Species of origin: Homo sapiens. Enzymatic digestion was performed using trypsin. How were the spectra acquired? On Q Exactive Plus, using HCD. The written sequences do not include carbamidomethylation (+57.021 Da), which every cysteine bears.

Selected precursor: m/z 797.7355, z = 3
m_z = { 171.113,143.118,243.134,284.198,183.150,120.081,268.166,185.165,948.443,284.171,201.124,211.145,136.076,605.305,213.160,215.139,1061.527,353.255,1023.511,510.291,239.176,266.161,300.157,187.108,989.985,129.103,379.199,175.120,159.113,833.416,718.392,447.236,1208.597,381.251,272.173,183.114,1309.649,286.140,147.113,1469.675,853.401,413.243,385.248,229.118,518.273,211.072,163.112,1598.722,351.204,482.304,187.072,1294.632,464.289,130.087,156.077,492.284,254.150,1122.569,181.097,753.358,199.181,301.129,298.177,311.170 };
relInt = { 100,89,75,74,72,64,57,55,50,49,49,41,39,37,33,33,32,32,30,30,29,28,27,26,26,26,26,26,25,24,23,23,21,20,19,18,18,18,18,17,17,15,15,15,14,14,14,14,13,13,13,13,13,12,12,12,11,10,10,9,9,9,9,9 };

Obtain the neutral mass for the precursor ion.
2390.185 Da [(m/z − 1.00728) × 3].

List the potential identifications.
  GLLEPLGLECTFIDDISAYHK: 0.99

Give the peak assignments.
171.113 (b2), 143.118 (a2), 243.134 (internal-LE), 284.198 (b3), 183.150 (internal-PL-CO), 120.081 (Imm-F), 268.166 (internal-PLG), 948.443 (y8), 284.171 (y2), 201.124 (internal-IS), 211.145 (internal-PL), 136.076 (Imm-Y), 605.305 (y5), 215.139 (internal-LE-CO), 1061.527 (y9), 510.291 (b5), 266.161 (y2-H2O), 300.157 (internal-GLE), 989.985 (y17(2+)), 129.103 (y1-H2O), 833.416 (y7), 718.392 (y6), 447.236 (y3), 1208.597 (y10), 381.251 (internal-PLGL), 183.114 (internal-IS-H2O), 1309.649 (y11), 147.113 (y1), 1469.675 (y12), 413.243 (b4), 385.248 (a4), 229.118 (internal-ID), 518.273 (y4), 1598.722 (y13), 130.087 (y1-NH3), 492.284 (b5-H2O), 301.129 (internal-YH)